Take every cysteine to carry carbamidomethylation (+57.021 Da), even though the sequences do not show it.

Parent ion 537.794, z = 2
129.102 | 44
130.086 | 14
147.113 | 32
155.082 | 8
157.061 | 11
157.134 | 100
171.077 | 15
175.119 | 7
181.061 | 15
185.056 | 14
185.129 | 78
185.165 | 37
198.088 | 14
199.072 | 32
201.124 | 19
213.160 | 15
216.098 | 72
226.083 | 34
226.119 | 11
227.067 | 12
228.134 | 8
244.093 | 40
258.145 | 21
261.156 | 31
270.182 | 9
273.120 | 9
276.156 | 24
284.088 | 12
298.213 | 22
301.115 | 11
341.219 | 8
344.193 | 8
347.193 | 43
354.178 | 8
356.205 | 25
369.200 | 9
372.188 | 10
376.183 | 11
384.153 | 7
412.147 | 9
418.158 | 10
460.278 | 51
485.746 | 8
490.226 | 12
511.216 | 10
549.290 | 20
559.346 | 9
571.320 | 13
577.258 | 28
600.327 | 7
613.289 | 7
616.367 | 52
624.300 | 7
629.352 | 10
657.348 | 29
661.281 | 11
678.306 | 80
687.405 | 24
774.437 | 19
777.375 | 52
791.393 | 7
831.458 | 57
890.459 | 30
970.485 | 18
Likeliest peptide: AIIVTSNDNK 99%
PTMs: none | Calculated mass: 1073.5717 Da | Matched intensity: 38% | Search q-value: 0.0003 | Source protein: Riboflavin biosynthesis protein RibD (ribD, D5RAX3) | Stretches of unproven order: A1-I2
Identified fragments:
y1-H2O: 129.102
y1-NH3: 130.086
y1: 147.113
a2: 157.134
b2: 185.129
y2: 261.156
b3: 298.213
y3: 376.183
internal TSND: 418.158
y4: 490.226
y5: 577.258
y6-NH3: 661.281
y6: 678.306
y7: 777.375
y8: 890.459
Likely interfering peptide: NEGSAGVLAEK [z=2] - b2 244.093, y2 276.156, b3 301.115, y3 347.193, y4 460.278, y5 559.346, y6 616.367, y7 687.405, y8 774.437, y9 831.458

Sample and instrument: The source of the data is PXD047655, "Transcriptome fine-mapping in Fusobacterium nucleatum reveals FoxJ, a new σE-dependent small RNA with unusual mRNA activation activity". The analysed material came from Fusobacterium nucleatum subsp. nucleatum ATCC 23726. The sample: strain: ATCC 23726; material: cells; genome: NZ_CP028109.1. Proteins were proteolysed with trypsin. Acquisition: HCD on Orbitrap Fusion.